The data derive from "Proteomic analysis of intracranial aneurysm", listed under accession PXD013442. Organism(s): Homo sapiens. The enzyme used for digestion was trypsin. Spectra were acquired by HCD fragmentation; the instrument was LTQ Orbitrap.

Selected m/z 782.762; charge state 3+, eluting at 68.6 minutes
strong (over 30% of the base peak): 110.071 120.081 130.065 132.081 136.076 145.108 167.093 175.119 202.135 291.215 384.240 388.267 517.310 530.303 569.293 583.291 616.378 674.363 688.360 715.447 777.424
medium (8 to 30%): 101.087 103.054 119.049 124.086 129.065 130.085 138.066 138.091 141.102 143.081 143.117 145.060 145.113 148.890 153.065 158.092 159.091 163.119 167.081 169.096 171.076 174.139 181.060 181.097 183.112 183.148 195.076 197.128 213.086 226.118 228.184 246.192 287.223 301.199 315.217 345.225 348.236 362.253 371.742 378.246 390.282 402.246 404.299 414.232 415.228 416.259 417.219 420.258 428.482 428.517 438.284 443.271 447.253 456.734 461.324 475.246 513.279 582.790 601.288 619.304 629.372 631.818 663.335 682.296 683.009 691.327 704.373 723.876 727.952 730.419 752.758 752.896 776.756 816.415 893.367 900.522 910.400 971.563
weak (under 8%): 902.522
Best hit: (+144.10)-GLC(+57.02)GSC(+57.02)NK(+144.10)PIAGQVVTALGR [0.99]
Molecular formula: C93[13C]6H172N30[15N]2O29S2
Calculated monoisotopic mass: 2345.2551 Da
Intensity explained: 30%
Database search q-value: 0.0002
Protein: Transforming growth factor beta-1-induced transcript 1 protein (TGFB1I1, O43294)
Measured neutral mass: 2345.264 Da
Fragment assignments: 175.119 -> y1; 345.225 -> y3; 416.259 -> y4; 517.310 -> y5; 616.378 -> y6; 715.447 -> y7; 900.522 -> y9; 971.563 -> y10; 315.217 -> b2; 475.246 -> b3; 619.304 -> b5; 893.367 -> b7; 583.291 -> b8^2; 631.818 -> b9^2; 688.360 -> b10^2; 723.876 -> b11^2; 816.415 -> b13^2; 158.092 -> y1-NH3; 601.288 -> b5-H2O; 174.139 -> a1; 287.223 -> a2; 447.253 -> a3; 776.756 -> precursor-H2O^3; 145.108 -> intact tag